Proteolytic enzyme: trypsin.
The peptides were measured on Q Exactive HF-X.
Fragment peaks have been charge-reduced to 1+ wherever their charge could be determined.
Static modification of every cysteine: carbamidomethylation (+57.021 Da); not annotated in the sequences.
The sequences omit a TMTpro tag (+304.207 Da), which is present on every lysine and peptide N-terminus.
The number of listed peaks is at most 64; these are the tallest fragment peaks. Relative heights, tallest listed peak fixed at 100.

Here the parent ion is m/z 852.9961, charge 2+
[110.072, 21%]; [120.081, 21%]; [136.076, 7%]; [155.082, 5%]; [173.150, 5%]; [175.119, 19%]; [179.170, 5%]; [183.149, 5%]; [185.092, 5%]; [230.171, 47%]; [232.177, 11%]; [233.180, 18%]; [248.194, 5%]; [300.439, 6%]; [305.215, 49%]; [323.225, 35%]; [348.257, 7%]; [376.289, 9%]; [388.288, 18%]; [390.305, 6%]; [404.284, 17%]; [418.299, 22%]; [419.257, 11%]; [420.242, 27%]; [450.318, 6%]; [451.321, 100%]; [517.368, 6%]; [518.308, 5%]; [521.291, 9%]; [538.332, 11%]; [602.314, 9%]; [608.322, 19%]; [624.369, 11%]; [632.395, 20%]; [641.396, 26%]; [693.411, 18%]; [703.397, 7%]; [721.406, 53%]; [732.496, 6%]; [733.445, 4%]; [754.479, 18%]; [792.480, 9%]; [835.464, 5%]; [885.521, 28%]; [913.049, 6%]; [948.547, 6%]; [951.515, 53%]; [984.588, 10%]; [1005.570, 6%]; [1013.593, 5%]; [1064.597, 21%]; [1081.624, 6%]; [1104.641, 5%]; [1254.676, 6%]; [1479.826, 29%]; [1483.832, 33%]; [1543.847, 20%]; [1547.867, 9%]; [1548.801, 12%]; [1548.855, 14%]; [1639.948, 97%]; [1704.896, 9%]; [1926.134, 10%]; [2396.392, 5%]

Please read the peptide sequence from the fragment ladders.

A neutral mass of 1703.978 Da follows from the precursor at m/z 852.9961 with charge 2+.

y-ion series, C-terminus onward, starting at 19.018 (water plus a proton):
y1 451.321: +432.303 = K(+304.21)
y2 641.396: +190.075 = W(+3.99)
y3 754.479: +113.083 = L/I
y4 885.521: +131.042 = M
y5 984.588: +99.067 = V
Final y -> MH+: 720.40 = a gap (residues unknown)

Take a proton (1.007) as the start and read the b series from the N-terminus:
b1 420.242: +419.235 = D with the terminal +304.21
b2 521.291: +101.049 = T
b3 608.322: +87.031 = S
b4 721.406: +113.084 = L/I
b6 951.515: +230.109 = tentatively E + T, or M + V, order unknown
b7 1064.597: +113.082 = L/I
b8 1254.676: +190.079 = W(+3.99)
Last b ion to whole peptide (MH+, less water): 432.30 = K(+304.21)

The peptide assignment is DTSLVMLW(kyn)K, for which the calculated mass is 1703.978 Da. The masses do not tell L from I, so that choice is not read from the ladders.

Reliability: strong, 90%
Interpreted peaks: 305.215 -> whole tag, 420.242 -> b1, 451.321 -> y1, 521.291 -> b2, 608.322 -> b3, 624.369 -> y2-NH3, 641.396 -> y2, 693.411 -> a4, 703.397 -> b4-H2O, 721.406 -> b4, 754.479 -> y3, 885.521 -> y4, 951.515 -> b6, 984.588 -> y5, 1064.597 -> b7, 1254.676 -> b8